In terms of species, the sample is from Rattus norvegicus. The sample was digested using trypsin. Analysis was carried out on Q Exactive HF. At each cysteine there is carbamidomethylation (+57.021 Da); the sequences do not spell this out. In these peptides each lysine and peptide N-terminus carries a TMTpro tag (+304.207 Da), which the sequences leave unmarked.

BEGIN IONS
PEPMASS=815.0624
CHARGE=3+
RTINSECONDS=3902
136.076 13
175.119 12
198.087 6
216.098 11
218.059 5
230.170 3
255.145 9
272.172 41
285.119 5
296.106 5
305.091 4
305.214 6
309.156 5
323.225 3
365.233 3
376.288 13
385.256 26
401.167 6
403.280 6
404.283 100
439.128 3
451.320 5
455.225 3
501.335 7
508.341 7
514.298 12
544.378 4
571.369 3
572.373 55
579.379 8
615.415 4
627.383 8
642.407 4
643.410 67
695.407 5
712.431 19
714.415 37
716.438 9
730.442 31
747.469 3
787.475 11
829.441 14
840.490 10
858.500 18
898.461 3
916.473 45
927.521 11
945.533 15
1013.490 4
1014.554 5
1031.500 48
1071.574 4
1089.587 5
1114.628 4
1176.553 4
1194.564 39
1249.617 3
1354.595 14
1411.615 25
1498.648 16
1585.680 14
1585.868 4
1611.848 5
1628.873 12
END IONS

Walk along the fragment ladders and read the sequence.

The 3+ precursor ion, m/z 815.0624, has neutral mass 2442.165 Da.

y series, C-terminal residue first, counted from water plus a proton (19.018):
y1 175.119: +156.101 = R
y2 272.172: +97.053 = P
y3 385.256: +113.084 = L/I
y4 514.298: +129.042 = E
y5 627.383: +113.085 = L/I
y6 714.415: +87.032 = S
y7 829.441: +115.026 = D
y8 916.473: +87.032 = S
y9 1031.500: +115.027 = D
y10 1194.564: +163.064 = Y
y11 1354.595: +160.031 = C(+57.02)
y12 1411.615: +57.020 = G
y13 1498.648: +87.033 = S
y14 1585.680: +87.032 = S
The whole peptide (MH+) lies 857.49 above the last y ion, matching residues left unassigned

b ladder (N-terminus first), start = proton (1.007):
b1 404.283: +403.276 = V with the terminal +304.21
b2 501.335: +97.052 = P
b3 572.373: +71.038 = A
b4 643.410: +71.037 = A
b5 730.442: +87.032 = S
b6 858.500: +128.058 = Q
b7 945.533: +87.033 = S
b9 1089.587: +144.054 = a gap that could be G + S
b10 1249.617: +160.030 = C(+57.02)

VPAASQSSGCYDSDSLELPR is the matched peptide, and its calculated mass is 2442.166 Da. Telling L from I takes more than these masses.

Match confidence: secure
Fragment annotation:
404.283: b1+
643.410: b4+
572.373: b3+
1031.500: y9+
916.473: y8+
272.172: y2+
1194.564: y10+
714.415: y6+
730.442: b5+
385.256: y3+
1411.615: y12+
712.431: b5-H2O+
858.500: b6+
1498.648: y13+
945.533: b7+
1354.595: y11+
829.441: y7+
1585.680: y14+
376.288: a1+
136.076: immonium Y
514.298: y4+
175.119: y1+
216.098: internal SQ
927.521: b7-H2O+
840.490: b6-H2O+
255.145: y2-NH3+
627.383: y5+
501.335: b2+
305.214: whole tag
198.087: internal SQ-H2O
1089.587: b9+
218.059: internal GC
1014.554: b8-H2O+
615.415: a4+
1071.574: b9-H2O+
1176.553: y10-H2O+
1013.490: y9-H2O+
305.091: internal SGC
544.378: a3+
439.128: internal CYD
1249.617: b10+
898.461: y8-H2O+
455.225: internal PAASQ